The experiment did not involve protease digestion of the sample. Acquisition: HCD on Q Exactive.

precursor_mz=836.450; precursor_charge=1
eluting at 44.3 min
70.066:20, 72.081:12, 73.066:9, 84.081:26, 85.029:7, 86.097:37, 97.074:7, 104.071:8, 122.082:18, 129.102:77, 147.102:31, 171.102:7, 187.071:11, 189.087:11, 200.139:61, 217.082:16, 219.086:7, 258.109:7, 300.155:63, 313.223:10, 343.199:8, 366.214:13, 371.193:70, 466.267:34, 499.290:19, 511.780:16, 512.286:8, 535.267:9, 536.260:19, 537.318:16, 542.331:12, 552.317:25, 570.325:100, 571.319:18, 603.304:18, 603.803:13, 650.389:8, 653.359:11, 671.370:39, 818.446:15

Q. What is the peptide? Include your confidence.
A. {"GEIAKATF": "secure"}

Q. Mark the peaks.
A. 466.267 = y4; 650.389 = y6 +IA; 187.071 = b2 +GE; 300.155 = b3 +I; 371.193 = b4 +A; 499.290 = b5 +K; 570.325 = b6 +A; 671.370 = b7 +T; 552.317 = b6-H2O; 653.359 = b7-H2O; 343.199 = a4; 542.331 = a6; 818.446 = p-H2O; 200.139 = int AK; 313.223 = int IAK; 84.081 = immonium K-NH3; 86.097 = immonium L/I

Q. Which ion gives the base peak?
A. Peak m/z 570.325 -> b6: the first 6 residues (GEIAKA), charge 1+.

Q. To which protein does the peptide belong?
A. Clathrin interactor 1 (CLINT1, Q14677), residues 45 to 52.

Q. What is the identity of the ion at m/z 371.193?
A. The peak at m/z 371.193 is assigned to b4, which represents the first 4 residues (GEIA), charge 1+.

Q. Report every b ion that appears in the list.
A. b2, b3, b4, b5, b6 and b7.